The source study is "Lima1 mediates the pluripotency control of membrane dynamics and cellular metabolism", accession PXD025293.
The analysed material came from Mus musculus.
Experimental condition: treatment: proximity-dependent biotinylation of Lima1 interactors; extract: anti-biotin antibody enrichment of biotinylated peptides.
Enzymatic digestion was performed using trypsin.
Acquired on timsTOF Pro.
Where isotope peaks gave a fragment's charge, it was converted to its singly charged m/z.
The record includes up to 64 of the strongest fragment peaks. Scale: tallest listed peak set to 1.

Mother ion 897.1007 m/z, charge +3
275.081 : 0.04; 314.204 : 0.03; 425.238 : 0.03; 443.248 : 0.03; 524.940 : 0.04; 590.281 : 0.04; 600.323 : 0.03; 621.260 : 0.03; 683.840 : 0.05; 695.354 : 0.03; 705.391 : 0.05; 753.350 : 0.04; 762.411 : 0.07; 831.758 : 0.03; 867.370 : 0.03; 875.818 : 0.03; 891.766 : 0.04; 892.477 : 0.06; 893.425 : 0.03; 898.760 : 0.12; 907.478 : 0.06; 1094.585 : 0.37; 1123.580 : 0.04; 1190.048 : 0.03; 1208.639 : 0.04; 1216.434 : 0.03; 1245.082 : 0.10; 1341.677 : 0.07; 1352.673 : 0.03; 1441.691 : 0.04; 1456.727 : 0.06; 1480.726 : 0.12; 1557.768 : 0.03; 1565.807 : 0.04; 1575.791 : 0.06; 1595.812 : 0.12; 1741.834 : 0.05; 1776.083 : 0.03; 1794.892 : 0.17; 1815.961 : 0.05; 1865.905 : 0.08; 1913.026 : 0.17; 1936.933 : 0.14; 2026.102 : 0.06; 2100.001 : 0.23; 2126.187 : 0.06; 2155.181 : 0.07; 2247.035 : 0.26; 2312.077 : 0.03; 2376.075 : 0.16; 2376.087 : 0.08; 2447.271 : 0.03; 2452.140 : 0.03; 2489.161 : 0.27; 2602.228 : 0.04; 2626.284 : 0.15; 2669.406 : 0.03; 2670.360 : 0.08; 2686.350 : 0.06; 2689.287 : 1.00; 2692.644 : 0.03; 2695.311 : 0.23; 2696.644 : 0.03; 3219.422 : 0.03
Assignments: y13+ (1456.727) | y16+ +DFF (1865.905) | y17+ +A (1936.933) | y19+ +M[+15.9949]Y (2247.035) | y20+ +E (2376.087) | y21+ +L (2489.161) | y21++ (1245.082) | y22+ +L (2602.228) | b3+ +SLL (314.204) | b4+ +E (443.248) | b5+ +M[+15.9949] (590.281) | b6+ +Y (753.350) | b18+ (2100.001) | y20-CH4SO+ (2312.077) | b4-H2O+ (425.238) | precursor+ (2689.287)
Suggested sequence: SLLEM[+15.9949]YADFFAHPDLFVSISDQK (very likely)
Chemical formula: C124H181N27O38S | Monoisotopic mass: 2688.2782 Da | Error: +0.8 ppm | Organism: Mus musculus